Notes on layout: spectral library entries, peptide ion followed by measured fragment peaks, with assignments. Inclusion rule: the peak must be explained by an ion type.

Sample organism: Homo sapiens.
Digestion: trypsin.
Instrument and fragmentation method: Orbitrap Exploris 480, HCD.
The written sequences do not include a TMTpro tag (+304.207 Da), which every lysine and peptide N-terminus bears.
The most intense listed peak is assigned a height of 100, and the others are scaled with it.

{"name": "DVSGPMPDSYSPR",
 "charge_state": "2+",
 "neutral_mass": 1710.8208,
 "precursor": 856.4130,
 "peaks": [[609.299, 100, "y5"], [1292.594, 44, "y12"], [420.241, 41, "b1"], [255.145, 29, "y2-NH3"], [663.364, 20, "b4"], [272.172, 19, "y2"], [891.457, 18, "b6"], [305.214, 17, "cleaved tag"], [175.119, 14, "y1"], [1193.526, 14, "y11"], [821.378, 12, "y7"], [519.309, 11, "b2"], [300.119, 9, "internal PDS"], [1106.495, 9, "y10"], [342.177, 9, "y3-NH3"], [136.076, 8, "Imm-Y"], [1049.470, 8, "y9"], [606.341, 8, "b3"], [213.087, 7, "internal PD"], [591.288, 7, "y5-H2O"], [863.462, 7, "a6"], [550.215, 7, "internal PDSYS"], [359.203, 7, "y3"], [522.268, 6, "y4"], [1103.534, 6, "b8"], [491.314, 6, "a2"], [158.093, 5, "y1-NH3"], [112.087, 5, "Imm-R-NH3"], [804.349, 5, "y7-NH3"], [392.247, 5, "a1"], [760.414, 5, "b5"], [282.109, 3, "internal PDS-H2O"], [441.180, 3, "internal PMPD"], [463.183, 3, "internal PDSY"], [435.187, 3, "internal SYSP"], [952.419, 3, "y8"], [707.298, 3, "y6-NH3"], [1274.589, 2, "y12-H2O"], [588.332, 2, "b3-H2O"], [578.346, 2, "a3"], [1175.512, 2, "y11-H2O"]]}
P(correct): 0.99

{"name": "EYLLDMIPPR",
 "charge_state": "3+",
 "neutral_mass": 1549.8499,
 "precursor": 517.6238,
 "peaks": [[369.225, 100, "y3"], [597.320, 99, "b2"], [175.119, 78, "y1"], [434.257, 75, "b1"], [352.198, 47, "y3-NH3"], [710.404, 41, "b3"], [728.377, 35, "y6"], [305.214, 34, "cleaved tag"], [938.515, 30, "b5"], [482.308, 28, "y4"], [255.145, 28, "y2-NH3"], [136.076, 23, "Imm-Y"], [569.325, 21, "a2"], [229.119, 17, "internal LD"], [613.348, 16, "y5"], [682.412, 16, "a3"], [272.172, 15, "y2"], [596.320, 14, "y5-NH3"], [185.116, 11, "y3++"], [158.093, 11, "y1-NH3"]]}
P(correct): 0.99

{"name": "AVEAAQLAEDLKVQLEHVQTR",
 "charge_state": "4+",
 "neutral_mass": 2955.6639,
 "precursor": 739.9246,
 "peaks": [[675.399, 100, "b4"], [604.362, 67, "b3"], [110.071, 64, "Imm-H"], [305.215, 63, "cleaved tag"], [746.437, 63, "b5"], [475.319, 60, "b2"], [376.251, 37, "b1"], [175.119, 33, "y1"], [640.353, 32, "y5"], [874.500, 25, "b6"], [769.396, 17, "y6"], [1010.538, 17, "y8"], [1109.608, 17, "y9"], [404.226, 14, "y3"], [950.034, 12, "y13++"], [992.533, 11, "y8-H2O"], [276.168, 10, "y2"], [987.576, 10, "b7"], [790.463, 9, "internal EDLK"]]}
P(correct): 0.99